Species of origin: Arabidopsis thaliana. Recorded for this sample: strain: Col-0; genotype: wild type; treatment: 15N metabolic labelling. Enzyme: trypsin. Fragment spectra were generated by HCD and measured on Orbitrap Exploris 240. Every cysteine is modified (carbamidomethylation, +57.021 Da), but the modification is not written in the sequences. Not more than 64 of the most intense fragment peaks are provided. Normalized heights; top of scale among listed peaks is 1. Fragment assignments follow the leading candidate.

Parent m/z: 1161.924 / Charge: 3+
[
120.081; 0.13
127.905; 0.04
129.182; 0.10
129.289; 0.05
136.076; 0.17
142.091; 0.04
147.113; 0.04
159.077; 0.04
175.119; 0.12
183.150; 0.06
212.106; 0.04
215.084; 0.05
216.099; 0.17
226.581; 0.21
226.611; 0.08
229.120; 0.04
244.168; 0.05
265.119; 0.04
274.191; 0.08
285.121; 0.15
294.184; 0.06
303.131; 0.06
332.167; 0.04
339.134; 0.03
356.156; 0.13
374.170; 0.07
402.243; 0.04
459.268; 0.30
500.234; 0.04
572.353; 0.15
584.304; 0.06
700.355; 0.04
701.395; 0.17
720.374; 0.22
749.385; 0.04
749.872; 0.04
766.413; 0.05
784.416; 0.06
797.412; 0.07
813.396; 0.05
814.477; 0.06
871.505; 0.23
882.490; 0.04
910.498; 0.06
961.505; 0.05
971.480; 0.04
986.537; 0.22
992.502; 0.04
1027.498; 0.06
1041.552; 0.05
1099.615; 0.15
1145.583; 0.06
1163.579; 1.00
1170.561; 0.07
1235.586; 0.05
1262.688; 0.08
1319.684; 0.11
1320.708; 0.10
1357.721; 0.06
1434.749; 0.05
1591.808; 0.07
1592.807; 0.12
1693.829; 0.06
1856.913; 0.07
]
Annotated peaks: y1 +R at 175.119 | y2 +V at 274.191 | y3 +Q at 402.243 | y4 +G at 459.268 | y5 +I at 572.353 | y6 +E at 701.395 | y7 +L at 814.477 | y8 +G at 871.505 | y9 +D at 986.537 | y10 +L at 1099.615 | y11 +Y at 1262.688 | y12 +G at 1319.684 | y15 +GTN at 1591.808 | b2 +SQ at 216.099 | b3 +S at 303.131 | b4 +A at 374.170 | b6 +PL at 584.304 | b8 +TV at 784.416 | b11 +EEQ at 1170.561 | b3-H2O at 285.121 | b4-H2O at 356.156 | b8-H2O at 766.413 | internal SA at 159.077 | internal VE at 229.120 | internal YT at 265.119 | internal EEQI at 500.234 | imm(Y) at 136.076 | y15 isotope at 1592.807
Best hit: SQSAPLTVEEQIMTIYTGTNGYLDGLEIGQVR (prob. 0.99)
Modifications: none; Formula: C151H243N39O53S; Calculated monoisotopic mass: 3482.7239 Da; Intensity explained: 49%; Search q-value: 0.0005; Measured neutral mass: 3482.750 Da; Termini: one end was not made by the enzyme; Order not shown by the fragments: S1-Q2, P5-L6, T7-V8, E9-Q11, I12-T17, G18-N20